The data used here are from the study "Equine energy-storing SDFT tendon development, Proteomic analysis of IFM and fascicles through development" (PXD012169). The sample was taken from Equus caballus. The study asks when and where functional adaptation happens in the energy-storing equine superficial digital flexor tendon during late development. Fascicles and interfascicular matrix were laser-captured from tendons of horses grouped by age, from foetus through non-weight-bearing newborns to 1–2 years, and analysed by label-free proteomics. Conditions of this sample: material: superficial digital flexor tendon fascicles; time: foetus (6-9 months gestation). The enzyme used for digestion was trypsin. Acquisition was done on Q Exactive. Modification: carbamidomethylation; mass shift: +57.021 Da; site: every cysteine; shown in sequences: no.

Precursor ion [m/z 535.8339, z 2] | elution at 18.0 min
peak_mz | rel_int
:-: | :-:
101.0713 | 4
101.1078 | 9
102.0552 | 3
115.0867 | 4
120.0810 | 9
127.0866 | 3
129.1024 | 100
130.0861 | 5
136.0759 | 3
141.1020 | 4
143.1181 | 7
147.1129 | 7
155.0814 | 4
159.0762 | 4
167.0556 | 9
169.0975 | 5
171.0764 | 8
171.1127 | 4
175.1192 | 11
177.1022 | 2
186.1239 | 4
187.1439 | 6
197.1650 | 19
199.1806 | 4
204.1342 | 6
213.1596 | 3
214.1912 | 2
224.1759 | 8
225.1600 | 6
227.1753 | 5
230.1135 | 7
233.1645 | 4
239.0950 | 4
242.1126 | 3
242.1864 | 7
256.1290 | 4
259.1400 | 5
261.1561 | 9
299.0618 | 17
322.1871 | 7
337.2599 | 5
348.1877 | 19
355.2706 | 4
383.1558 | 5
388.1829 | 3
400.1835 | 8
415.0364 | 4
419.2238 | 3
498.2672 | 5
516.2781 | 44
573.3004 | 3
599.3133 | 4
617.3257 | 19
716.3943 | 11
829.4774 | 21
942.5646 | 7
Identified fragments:
- y1+ +K, 147.1129
- y2+ +G, 204.1342
- y3+ +G, 261.1561
- y4+ +S, 348.1877
- y5+ +A, 419.2238
- y6+ +P, 516.2781
- y7+ +T, 617.3257
- y8+ +V, 716.3943
- y9+ +L, 829.4774
- y10+ +L, 942.5646
- b2+ +KL, 242.1864
- b3+ +L, 355.2706
- y1-H2O+, 129.1024
- y1-NH3+, 130.0861
- y2-H2O+, 186.1239
- y6-H2O+, 498.2672
- y7-H2O+, 599.3133
- b2-H2O+, 224.1759
- b2-NH3+, 225.1600
- b3-H2O+, 337.2599
- a1+, 101.1078
- a2+, 214.1912
- int. PA-CO, 141.1020
- int. AS, 159.0762
- int. PA, 169.0975
- int. LL-CO, 199.1806
- int. LV, 213.1596
- int. LL, 227.1753
- int. PAS, 256.1290
Best candidate: KLLVTPASGGK, 99%
Mods: none
Elemental formula: C48H87N13O14
Monoisotopic mass: 1069.6495 Da
Error: +3.5 ppm
Share of listed intensity explained: 67%
Bonds covered: 10 of 10
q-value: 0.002
Organism: Equus caballus
Precursor neutral mass: 1069.653 Da
Termini: one end was not made by the enzyme
Stretches of unproven order: none